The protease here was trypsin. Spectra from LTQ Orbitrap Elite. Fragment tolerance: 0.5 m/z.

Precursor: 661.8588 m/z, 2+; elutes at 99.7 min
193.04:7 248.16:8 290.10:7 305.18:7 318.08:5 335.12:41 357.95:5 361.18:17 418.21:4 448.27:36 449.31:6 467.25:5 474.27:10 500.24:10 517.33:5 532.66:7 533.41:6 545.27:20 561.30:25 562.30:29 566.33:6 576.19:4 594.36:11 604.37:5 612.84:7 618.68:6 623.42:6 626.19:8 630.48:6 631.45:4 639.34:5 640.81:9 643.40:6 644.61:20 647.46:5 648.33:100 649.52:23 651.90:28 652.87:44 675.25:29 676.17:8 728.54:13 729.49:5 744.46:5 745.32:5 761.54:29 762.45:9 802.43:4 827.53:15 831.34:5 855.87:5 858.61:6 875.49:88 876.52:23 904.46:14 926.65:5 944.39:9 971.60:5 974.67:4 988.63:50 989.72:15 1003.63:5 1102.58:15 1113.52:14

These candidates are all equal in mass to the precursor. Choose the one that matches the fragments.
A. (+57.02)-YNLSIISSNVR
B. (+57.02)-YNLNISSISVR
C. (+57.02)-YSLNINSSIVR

Answer: B
A count of matched b and y ions gives 9 for A, 12 for B and 6 for C.

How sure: 0.85
Explained peaks: 648.33 (y6), 875.49 (y8), 988.63 (y9), 652.87 (prec-H2O²⁺), 335.12 (b2), 448.27 (b3), 761.54 (y7), 675.25 (b5), 562.30 (b4), 561.30 (y5), 649.52 (y6 13C), 876.52 (y8 13C), 545.27 (b4-NH3), 361.18 (y3), 989.72 (y9 13C), 1102.58 (y10), 474.27 (y4), 944.39 (b8-H2O), 676.17 (b5 13C), 193.04 (a1), 449.31 (b3 13C), 971.60 (y9-NH3), 745.32 (b6-NH3), 318.08 (b2-NH3), 831.34 (b7-H2O)